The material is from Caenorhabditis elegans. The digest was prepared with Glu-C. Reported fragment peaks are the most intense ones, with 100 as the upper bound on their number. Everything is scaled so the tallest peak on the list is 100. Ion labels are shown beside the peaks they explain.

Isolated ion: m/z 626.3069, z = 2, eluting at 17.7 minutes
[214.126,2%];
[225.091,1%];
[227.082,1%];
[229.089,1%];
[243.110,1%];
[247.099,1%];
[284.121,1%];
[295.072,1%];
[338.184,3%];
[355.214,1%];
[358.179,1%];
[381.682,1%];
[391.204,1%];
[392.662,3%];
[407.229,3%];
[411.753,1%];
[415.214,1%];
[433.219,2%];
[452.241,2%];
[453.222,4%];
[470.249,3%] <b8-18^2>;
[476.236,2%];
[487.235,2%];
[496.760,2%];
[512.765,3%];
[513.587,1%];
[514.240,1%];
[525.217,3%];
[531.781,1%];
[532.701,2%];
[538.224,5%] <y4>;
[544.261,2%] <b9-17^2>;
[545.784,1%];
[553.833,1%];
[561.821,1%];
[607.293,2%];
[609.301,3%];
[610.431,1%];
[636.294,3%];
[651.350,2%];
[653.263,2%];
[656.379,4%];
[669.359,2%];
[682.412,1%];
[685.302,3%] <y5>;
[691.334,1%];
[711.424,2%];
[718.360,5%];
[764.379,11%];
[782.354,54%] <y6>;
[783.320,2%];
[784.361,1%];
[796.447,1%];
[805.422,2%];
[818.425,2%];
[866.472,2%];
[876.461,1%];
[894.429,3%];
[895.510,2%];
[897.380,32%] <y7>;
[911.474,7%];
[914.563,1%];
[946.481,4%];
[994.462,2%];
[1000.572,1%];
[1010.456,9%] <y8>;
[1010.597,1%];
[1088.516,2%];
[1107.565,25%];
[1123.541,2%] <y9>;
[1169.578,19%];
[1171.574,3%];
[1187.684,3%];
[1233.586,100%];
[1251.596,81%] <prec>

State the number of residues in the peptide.
Length: 10 residues.

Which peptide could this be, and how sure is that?
QLLDPFSRM(ox)E, probability 99%

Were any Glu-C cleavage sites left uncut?
It has none.

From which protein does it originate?
Protein lilliputian (spat-2, A0A1I6CM95), residues 177 to 186.